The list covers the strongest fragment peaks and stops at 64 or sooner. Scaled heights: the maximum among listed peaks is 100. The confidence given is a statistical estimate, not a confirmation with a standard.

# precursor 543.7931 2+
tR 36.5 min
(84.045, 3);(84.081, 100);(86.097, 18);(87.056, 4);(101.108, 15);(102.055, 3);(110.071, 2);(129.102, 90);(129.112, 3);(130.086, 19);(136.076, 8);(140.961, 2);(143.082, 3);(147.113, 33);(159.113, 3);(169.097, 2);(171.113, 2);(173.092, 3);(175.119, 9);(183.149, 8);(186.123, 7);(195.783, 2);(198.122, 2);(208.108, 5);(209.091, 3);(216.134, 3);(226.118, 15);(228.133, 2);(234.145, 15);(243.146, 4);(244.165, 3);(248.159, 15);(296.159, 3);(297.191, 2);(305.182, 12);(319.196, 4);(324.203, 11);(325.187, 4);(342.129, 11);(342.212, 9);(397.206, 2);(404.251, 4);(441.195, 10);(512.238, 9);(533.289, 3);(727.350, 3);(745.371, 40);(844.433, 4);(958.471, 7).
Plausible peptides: {"KNVPDEVASK": "firm"}
Modifications: none
Chemical formula: C46H79N13O17
Theoretical neutral mass: 1085.5717 Da
Precursor error: -0.0 ppm
Bond coverage: 8 of 9
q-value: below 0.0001
Precursor neutral mass: 1085.572 Da
Peak identities:
mz,ion
147.113,y1
234.145,y2
305.182,y3
404.251,y4
533.289,y5
745.371,y7
844.433,y8
958.471,y9
243.146,b2
342.212,b3
129.102,y1-H2O
130.086,y1-NH3
216.134,y2-H2O
727.350,y7-H2O
226.118,b2-NH3
324.203,b3-H2O
325.187,b3-NH3
101.108,a1
342.129,internal-PDE
441.195,internal-VPDE
512.238,internal-PDEVA
84.045,imm E-H2O
84.081,imm K-NH3
87.056,imm N
102.055,imm E

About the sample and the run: Sample source (organism): Glycine max. Protease used: trypsin. Spectra from Q Exactive HF.